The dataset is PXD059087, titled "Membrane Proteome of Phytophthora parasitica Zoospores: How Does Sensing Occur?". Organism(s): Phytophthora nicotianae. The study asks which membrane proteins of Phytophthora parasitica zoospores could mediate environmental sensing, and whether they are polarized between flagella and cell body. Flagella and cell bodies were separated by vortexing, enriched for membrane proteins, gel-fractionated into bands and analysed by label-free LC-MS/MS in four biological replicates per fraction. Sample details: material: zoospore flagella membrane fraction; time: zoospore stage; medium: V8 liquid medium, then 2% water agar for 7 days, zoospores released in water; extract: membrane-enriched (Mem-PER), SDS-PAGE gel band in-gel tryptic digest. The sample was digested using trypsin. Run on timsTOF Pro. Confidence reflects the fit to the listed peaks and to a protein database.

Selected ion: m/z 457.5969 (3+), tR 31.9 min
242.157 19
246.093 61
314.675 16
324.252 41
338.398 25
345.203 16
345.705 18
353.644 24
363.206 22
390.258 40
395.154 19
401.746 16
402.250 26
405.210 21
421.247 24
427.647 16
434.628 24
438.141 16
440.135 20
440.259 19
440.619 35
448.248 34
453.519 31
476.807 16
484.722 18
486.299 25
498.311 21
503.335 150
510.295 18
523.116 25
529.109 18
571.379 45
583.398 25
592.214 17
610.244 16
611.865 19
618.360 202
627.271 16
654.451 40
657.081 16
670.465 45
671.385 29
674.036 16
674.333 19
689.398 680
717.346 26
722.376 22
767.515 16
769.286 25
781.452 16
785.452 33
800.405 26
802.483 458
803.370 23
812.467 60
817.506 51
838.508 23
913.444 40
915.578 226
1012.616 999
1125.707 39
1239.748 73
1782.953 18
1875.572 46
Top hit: MNIPLIADISKR
How sure: 0.90
Cleavages seen: 8 of 11; Measured neutral mass: 1369.769 Da; Order not fixed by the main ion series: I9-R12
Peak annotations:
242.157 19 none
246.093 61 b2
314.675 16 none
324.252 41 none
338.398 25 none
345.203 16 y6^2
345.705 18 none
353.644 24 none
363.206 22 none
390.258 40 none
395.154 19 none
401.746 16 y7^2
402.250 26 none
405.210 21 none
421.247 24 none
427.647 16 none
434.628 24 none
438.141 16 none
440.135 20 none
440.259 19 none
440.619 35 none
448.248 34 none
453.519 31 none
476.807 16 none
484.722 18 none
486.299 25 none
498.311 21 none
503.335 150 y4
510.295 18 int. PLIAD
523.116 25 none
529.109 18 none
571.379 45 none
583.398 25 none
592.214 17 none
610.244 16 none
611.865 19 y11-17^2
618.360 202 y5
627.271 16 none
654.451 40 none
657.081 16 none
670.465 45 none
671.385 29 y6-18
674.036 16 none
674.333 19 none
689.398 680 y6
717.346 26 none
722.376 22 none
767.515 16 none
769.286 25 none
781.452 16 none
785.452 33 y7-17
800.405 26 none
802.483 458 y7
803.370 23 none
812.467 60 none
817.506 51 none
838.508 23 none
913.444 40 none
915.578 226 y8
1012.616 999 y9
1125.707 39 y10
1239.748 73 y11
1782.953 18 none
1875.572 46 none